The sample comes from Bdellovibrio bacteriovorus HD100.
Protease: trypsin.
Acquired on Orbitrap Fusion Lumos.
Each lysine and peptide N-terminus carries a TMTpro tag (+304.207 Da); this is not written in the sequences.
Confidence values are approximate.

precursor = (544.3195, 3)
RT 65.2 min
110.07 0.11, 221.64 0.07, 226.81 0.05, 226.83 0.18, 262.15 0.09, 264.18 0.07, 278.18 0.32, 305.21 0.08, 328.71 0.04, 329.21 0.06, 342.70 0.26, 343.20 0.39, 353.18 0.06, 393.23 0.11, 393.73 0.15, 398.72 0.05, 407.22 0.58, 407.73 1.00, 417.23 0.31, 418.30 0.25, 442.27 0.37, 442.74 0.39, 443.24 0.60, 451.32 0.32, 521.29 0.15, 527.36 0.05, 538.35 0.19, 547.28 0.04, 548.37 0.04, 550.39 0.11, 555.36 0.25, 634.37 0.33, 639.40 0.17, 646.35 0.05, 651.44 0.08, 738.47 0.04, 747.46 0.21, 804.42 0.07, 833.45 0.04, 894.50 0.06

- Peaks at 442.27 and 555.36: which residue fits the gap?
  That is a gap of 113.09, so it matches leucine or isoleucine (L/I) (residue mass 113.08).

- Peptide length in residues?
  The peptide has 8 residues.

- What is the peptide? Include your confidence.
  * HLYDFTVK (confidence 99%)

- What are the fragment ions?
  imm H 110.07
b1^2 221.64
b2^2 278.18
cleaved tag 305.21
b4^2 417.23
b1 442.27
y1 451.32
a2 527.36
y2 550.39
b2 555.36
y3 651.44
b4 833.45

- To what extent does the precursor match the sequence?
  Compared with the calculated m/z (544.3198), the error amounts to -0.6 ppm.

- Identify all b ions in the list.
  b1, b2 and b4.

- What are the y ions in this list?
  y1, y2 and y3.

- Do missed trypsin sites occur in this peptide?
  None.